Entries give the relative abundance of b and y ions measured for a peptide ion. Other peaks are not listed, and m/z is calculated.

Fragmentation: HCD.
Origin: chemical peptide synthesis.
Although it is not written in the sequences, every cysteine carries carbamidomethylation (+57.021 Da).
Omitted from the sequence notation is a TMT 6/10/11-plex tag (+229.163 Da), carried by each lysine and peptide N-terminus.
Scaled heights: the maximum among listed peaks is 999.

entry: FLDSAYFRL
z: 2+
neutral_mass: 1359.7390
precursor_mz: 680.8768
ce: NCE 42
mz: [132.102, 288.203, 377.239, 435.271, 490.323, 598.335, 605.350, 615.329, 669.372, 692.382, 756.404, 763.419, 871.431, 926.482, 984.515, 1073.551]
intensity: [40, 210, 989, 120, 300, 60, 999, 60, 60, 659, 739, 869, 220, 300, 110, 120]
ann: ["y(1)", "y(2)", "b(1)", "y(3)", "b(2)", "y(4)", "b(3)", "b(8)(2+)", "y(5)", "b(4)", "y(6)", "b(5)", "y(7)", "b(6)", "y(8)", "b(7)"]

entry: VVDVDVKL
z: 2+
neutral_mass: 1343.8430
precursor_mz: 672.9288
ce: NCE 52
mz: [329.239, 428.307, 489.360, 543.334, 588.428, 642.402, 703.455, 757.429, 802.524, 856.498]
intensity: [999, 240, 180, 749, 110, 50, 30, 290, 10, 10]
ann: ["b(1)", "b(2)", "y(2)", "b(3)", "y(3)", "b(4)", "y(4)", "b(5)", "y(5)", "b(6)"]

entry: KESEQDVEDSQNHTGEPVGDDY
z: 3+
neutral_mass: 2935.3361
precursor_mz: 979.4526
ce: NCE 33
mz: [182.081, 297.108, 358.739, 402.255, 466.776, 469.157, 530.806, 587.428, 588.319, 637.853, 665.278, 666.279, 702.375, 759.888, 803.404, 867.433, 924.455, 932.545, 952.389, 992.984, 1043.508, 1072.019, 1089.448, 1136.540, 1175.631, 1274.699, 1403.742, 1418.582]
intensity: [80, 120, 70, 60, 180, 60, 110, 50, 999, 300, 989, 270, 280, 569, 180, 200, 450, 80, 70, 230, 110, 100, 70, 719, 100, 70, 70, 60]
ann: ["y(1)", "y(2)", "b(2)(2+)", "b(3)(2+)", "b(4)(2+)", "y(4)", "b(5)(2+)", "b(1)", "b(6)(2+)", "b(7)(2+)", "y(6)", "y(12)(2+)", "b(8)(2+)", "b(9)(2+)", "b(10)(2+)", "b(11)(2+)", "b(12)(2+)", "b(4)", "y(9)", "b(13)(2+)", "b(14)(2+)", "b(15)(2+)", "y(10)", "b(16)(2+)", "b(6)", "b(7)", "b(8)", "y(13)"]

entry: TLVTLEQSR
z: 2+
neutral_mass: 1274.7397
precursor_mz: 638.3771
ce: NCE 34
mz: [175.119, 262.151, 331.218, 390.210, 444.302, 519.252, 543.370, 632.336, 644.418, 733.384, 757.502, 832.452, 886.545, 945.536, 1014.603, 1101.635]
intensity: [739, 160, 849, 809, 779, 140, 909, 200, 999, 609, 679, 649, 979, 869, 300, 310]
ann: ["y(1)", "y(2)", "b(1)", "y(3)", "b(2)", "y(4)", "b(3)", "y(5)", "b(4)", "y(6)", "b(5)", "y(7)", "b(6)", "y(8)", "b(7)", "b(8)"]

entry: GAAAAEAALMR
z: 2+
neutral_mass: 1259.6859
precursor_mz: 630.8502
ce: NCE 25
mz: [175.119, 287.192, 306.159, 358.229, 429.266, 490.281, 500.303, 561.318, 571.340, 690.360, 700.383, 761.397, 771.420, 832.435, 842.457, 903.472, 955.541, 974.509, 1086.582]
intensity: [999, 200, 80, 380, 300, 50, 260, 959, 180, 70, 749, 120, 180, 180, 430, 140, 300, 110, 170]
ann: ["y(1)", "b(1)", "y(2)", "b(2)", "b(3)", "y(4)", "b(4)", "y(5)", "b(5)", "y(6)", "b(6)", "y(7)", "b(7)", "y(8)", "b(8)", "y(9)", "b(9)", "y(10)", "b(10)"]